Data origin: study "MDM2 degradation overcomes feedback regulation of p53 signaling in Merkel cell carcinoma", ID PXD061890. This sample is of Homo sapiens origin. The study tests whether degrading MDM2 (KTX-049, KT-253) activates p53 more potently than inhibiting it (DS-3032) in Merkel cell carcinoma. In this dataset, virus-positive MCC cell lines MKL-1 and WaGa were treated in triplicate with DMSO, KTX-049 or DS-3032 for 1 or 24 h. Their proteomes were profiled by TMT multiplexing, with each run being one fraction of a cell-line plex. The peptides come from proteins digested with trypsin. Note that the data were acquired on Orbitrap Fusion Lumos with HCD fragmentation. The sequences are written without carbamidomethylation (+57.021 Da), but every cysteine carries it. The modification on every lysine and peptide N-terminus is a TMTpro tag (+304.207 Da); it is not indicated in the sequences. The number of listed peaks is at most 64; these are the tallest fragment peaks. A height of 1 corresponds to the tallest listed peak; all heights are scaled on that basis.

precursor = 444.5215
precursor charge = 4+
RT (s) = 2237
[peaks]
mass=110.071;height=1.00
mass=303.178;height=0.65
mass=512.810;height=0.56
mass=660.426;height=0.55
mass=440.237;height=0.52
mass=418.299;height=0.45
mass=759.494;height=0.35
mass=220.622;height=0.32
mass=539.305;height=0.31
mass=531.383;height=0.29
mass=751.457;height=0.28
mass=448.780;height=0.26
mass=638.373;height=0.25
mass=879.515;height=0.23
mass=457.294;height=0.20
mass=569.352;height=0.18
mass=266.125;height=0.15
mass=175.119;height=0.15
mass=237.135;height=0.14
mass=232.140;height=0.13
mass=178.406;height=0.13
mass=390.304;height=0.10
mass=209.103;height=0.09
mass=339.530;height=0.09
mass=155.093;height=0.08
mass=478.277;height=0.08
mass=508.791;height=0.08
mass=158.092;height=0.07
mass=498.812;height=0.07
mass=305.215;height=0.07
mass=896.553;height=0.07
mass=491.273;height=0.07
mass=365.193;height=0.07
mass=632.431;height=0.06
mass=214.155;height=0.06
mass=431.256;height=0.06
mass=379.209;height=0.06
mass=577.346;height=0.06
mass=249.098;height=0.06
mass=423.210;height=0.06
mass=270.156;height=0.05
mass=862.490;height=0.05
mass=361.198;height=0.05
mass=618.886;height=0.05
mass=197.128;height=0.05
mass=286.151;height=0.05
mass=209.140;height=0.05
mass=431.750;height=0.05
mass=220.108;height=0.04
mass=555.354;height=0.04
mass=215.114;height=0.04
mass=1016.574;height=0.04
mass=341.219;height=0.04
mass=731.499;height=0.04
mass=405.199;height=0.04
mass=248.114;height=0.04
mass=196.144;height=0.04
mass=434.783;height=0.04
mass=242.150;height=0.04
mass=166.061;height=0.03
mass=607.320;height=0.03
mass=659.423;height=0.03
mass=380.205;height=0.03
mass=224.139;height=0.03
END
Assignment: LLEVHQLVVHAGR
Conf.: 99%
Mods: only the fixed ones | Formula: C74[13C]7H136N22[15N]2O20 | Matched intensity: 87% | Backbone bonds with an ion: 12 of 12 | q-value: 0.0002 | Taxon: Homo sapiens | Precursor neutral mass: 1774.057 Da | Residues the ladder does not order: none
Ion assignments: 175.119 is y(1) | 232.140 is y(2) | 303.178 is y(3) | 440.237 is y(4) | 220.622 is y(4)(2+) | 539.305 is y(5) | 270.156 is y(5)(2+) | 638.373 is y(6) | 751.457 is y(7) | 879.515 is y(8) | 1016.574 is y(9) | 508.791 is y(9)(2+) | 339.530 is y(9)(3+) | 418.299 is b(1) | 531.383 is b(2) | 660.426 is b(3) | 759.494 is b(4) | 896.553 is b(5) | 448.780 is b(5)(2+) | 512.810 is b(6)(2+) | 569.352 is b(7)(2+) | 618.886 is b(8)(2+) | 158.092 is y(1)-NH3 | 215.114 is y(2)-NH3 | 286.151 is y(3)-NH3 | 423.210 is y(4)-NH3 | 862.490 is y(8)-NH3 | 431.750 is y(8)-NH3(2+) | 390.304 is a(1) | 632.431 is a(3) | 731.499 is a(4) | 209.103 is int. HA | 209.140 is int. VH-CO | 214.155 is int. QL-CO | 237.135 is int. VH | 242.150 is int. QL | 266.125 is int. HQ | 341.219 is int. QLV | 365.193 is int. VHQ | 379.209 is int. HQL | 478.277 is int. VHQL | 110.071 is imm H | 305.215 is cleaved tag